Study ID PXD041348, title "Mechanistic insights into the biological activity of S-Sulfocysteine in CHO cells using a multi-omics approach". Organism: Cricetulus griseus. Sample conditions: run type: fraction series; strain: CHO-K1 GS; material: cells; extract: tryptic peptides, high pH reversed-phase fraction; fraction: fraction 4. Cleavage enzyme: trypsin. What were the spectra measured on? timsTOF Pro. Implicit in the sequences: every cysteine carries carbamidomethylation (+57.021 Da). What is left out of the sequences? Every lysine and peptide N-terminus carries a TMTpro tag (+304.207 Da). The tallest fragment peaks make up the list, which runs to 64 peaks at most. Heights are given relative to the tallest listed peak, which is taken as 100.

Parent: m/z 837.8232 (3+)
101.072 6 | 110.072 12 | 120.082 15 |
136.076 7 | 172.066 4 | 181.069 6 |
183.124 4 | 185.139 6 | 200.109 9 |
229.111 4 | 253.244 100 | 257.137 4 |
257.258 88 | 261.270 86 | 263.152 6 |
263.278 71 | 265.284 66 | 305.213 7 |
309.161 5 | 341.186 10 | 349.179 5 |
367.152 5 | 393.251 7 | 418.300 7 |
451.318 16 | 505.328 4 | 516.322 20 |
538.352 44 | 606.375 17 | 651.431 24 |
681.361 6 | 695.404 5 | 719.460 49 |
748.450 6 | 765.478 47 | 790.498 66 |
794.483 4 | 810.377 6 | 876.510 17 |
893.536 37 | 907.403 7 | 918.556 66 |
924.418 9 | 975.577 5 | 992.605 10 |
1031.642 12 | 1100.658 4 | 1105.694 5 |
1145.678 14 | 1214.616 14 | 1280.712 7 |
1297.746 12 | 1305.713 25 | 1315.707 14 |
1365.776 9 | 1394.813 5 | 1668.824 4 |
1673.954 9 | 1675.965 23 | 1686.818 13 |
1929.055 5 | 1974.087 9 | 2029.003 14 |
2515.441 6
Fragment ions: 451.318 is y1+ | 538.352 is y2+ | 651.431 is y3+ | 765.478 is y4+ | 893.536 is y5+ | 992.605 is y6+ | 1105.694 is y7+ | 418.300 is b1+ | 505.328 is b2+ | 606.375 is b3+ | 719.460 is b4+ | 790.498 is b5+ | 918.556 is b6+ | 1031.642 is b7+ | 1145.678 is b8+ | 1305.713 is b9+ | 1974.087 is b15+ | 748.450 is y4-NH3+ | 876.510 is y5-NH3+ | 975.577 is y6-NH3+ | 101.072 is Q immonium | 305.213 is tag ion
Best candidate: ISTLAQLNCTLVQNLSK, very strong, 99%
Calculated mass: 2510.4387 Da; Matched intensity: 41%; Cleavages seen: 16 of 16; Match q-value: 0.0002; Precursor neutral mass: 2510.448 Da